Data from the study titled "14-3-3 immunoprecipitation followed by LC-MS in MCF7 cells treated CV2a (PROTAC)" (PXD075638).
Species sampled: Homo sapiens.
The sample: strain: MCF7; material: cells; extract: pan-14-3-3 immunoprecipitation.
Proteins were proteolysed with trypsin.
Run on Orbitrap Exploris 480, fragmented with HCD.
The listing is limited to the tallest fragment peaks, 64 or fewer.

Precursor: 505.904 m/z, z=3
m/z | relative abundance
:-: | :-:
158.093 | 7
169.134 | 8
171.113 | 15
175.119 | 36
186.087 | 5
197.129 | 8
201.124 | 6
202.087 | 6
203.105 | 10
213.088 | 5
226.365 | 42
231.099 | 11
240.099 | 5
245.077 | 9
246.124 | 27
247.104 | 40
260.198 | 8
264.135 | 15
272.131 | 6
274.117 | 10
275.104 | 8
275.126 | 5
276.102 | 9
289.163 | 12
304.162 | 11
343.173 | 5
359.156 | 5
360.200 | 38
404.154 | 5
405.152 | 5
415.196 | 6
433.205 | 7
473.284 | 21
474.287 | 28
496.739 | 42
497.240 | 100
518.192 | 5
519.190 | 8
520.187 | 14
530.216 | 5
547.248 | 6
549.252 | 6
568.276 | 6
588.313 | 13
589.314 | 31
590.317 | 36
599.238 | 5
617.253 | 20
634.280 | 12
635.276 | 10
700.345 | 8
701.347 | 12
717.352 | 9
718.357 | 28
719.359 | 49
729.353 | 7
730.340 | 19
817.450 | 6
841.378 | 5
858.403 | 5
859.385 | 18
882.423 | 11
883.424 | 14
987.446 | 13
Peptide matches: unidentified
Measured neutral mass: 1514.690 Da